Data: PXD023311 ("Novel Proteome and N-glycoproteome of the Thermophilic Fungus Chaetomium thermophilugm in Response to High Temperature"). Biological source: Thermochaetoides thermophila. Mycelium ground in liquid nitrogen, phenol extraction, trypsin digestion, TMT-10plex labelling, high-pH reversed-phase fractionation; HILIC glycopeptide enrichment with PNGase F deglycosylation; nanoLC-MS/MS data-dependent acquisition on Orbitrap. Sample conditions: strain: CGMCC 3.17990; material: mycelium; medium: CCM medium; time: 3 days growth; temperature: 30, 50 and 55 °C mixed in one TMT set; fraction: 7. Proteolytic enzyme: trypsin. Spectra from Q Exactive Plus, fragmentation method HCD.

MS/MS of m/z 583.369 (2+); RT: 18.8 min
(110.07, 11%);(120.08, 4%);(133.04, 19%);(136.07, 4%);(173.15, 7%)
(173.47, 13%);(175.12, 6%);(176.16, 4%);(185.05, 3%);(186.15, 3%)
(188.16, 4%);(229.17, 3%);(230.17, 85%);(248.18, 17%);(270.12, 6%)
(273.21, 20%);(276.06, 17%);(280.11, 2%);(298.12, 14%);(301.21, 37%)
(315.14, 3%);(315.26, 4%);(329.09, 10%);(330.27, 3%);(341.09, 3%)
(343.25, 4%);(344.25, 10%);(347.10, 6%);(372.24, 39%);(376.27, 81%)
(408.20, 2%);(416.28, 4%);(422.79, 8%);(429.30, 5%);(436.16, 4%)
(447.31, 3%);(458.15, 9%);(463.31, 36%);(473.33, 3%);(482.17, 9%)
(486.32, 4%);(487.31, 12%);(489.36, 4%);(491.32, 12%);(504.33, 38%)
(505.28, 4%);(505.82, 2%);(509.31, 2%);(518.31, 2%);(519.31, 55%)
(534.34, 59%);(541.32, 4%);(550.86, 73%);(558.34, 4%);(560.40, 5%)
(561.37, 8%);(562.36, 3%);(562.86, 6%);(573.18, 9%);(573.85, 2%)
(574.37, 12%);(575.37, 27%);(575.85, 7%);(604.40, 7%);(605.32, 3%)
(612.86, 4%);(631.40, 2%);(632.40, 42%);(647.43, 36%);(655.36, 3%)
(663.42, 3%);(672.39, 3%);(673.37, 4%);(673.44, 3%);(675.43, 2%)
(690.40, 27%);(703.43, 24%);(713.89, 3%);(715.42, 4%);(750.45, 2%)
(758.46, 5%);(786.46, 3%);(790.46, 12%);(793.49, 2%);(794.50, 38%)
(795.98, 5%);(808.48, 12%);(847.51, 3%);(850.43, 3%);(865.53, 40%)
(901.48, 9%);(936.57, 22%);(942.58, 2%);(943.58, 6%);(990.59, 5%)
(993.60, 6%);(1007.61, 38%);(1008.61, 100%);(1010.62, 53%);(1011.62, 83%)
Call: (+229.16)-AAFIASK(+229.16)
Estimated probability: 0.99
Mods: a TMT 6/10/11-plex tag on the N-terminus and a TMT 6/10/11-plex tag on K7 | Elemental formula: C49[13C]8H94N10[15N]2O13 | Monoisotopic mass: 1164.7272 Da | Share of listed intensity explained: 43% | Backbone bonds with an ion: 6 of 6 | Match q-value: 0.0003 | Organism: Chaetomium thermophilum | Neutral mass: 1164.723 Da
Assigned peaks: 120.08 = imm F; 230.17 = whole tag; 273.21 = a1; 301.21 = b1; 344.25 = a2; 372.24 = b2; 376.27 = y1; 463.31 = y2; 491.32 = a3; 519.31 = b3; 534.34 = y3; 574.37 = p-H2O 2+; 604.40 = a4; 632.40 = b4; 647.43 = y4; 675.43 = a5; 703.43 = b5; 790.46 = b6; 794.50 = y5; 865.53 = y6